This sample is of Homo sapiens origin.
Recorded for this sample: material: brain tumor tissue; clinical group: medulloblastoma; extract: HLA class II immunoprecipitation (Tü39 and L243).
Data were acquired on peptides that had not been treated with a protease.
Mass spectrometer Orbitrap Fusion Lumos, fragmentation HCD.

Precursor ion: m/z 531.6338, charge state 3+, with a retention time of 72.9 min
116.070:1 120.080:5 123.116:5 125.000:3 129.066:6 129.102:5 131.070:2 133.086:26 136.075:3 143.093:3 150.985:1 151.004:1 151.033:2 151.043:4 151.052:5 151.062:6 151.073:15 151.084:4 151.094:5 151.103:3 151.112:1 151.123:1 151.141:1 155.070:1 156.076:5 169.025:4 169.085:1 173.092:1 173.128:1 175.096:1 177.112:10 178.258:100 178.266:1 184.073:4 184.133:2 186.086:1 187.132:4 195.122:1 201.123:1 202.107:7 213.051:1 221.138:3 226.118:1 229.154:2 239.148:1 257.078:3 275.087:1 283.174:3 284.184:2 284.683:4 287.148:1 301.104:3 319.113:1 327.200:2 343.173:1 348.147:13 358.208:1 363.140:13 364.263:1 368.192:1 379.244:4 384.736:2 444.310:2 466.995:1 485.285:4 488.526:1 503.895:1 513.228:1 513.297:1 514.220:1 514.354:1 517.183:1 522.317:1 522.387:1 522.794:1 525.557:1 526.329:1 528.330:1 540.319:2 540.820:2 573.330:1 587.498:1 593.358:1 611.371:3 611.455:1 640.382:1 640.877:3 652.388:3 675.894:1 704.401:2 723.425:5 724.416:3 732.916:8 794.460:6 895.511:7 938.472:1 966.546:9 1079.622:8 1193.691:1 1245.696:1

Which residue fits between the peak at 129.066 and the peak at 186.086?
A gap of 57.020 fits glycine (G), residue mass 57.021.

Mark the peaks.
- 129.066: b(2)
- 156.076: y(1)
- 186.086: b(3)
- 540.319: y(10)^2
- 540.820: y(10)^2 M+1
- 640.382: y(12)^2
- 652.388: y(5)
- 675.894: y(13)^2
- 704.401: y(14)^2
- 723.425: y(6)
- 732.916: y(15)^2
- 794.460: y(7)
- 895.511: y(8)
- 966.546: y(9)
- 1079.622: y(10)

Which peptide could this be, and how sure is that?
1. GAGGASILATAANLLRH, almost certain, 99%